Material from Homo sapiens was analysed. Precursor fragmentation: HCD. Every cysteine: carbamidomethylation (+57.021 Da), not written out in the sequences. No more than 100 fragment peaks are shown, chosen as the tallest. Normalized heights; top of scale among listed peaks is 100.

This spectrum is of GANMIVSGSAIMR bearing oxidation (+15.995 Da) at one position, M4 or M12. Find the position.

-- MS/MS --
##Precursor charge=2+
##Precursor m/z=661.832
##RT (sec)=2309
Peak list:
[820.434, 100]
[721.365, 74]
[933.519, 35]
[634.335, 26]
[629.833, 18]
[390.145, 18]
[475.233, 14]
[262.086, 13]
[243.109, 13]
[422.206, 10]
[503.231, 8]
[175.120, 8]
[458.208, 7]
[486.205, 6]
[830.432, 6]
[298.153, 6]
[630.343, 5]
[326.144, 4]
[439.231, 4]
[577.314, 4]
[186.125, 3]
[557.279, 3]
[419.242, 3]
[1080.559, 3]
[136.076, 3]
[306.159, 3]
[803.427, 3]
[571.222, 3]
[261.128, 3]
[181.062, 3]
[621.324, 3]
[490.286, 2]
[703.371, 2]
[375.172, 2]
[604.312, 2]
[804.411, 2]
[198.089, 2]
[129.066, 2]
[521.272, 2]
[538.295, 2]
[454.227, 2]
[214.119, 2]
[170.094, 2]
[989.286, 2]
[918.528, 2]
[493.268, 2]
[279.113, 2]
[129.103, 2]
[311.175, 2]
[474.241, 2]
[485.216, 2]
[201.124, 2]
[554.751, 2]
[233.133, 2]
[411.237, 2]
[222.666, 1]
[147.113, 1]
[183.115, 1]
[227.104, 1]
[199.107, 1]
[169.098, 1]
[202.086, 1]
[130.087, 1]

Localization to M4 is in line with y7 at 721.365, y8 at 820.434 and y9 at 933.519; localization to M12 is not. Localized to M4: GANM(ox)IVSGSAIMR.

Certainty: 0.99
Fragment annotation: 820.43 = y8, 721.37 = y7, 933.52 = y9, 634.34 = y6, 629.83 = precursor-CH4SO++, 390.15 = b4, 475.23 = a5, 262.09 = internal NM(ox), 243.11 = b3, 503.23 = b5, 175.12 = y1, 486.21 = b5-NH3, 326.14 = b4-CH4SO, 439.23 = b5-CH4SO, 577.31 = y5, 419.24 = y3, 1080.56 = y10, 306.16 = y2, 261.13 = internal M(ox)I, 490.29 = y4, 375.17 = internal NM(ox)I, 129.07 = b2, 538.30 = b6-CH4SO, 474.24 = internal NM(ox)IV, 485.22 = b5-H2O, 233.13 = internal M(ox)I-CO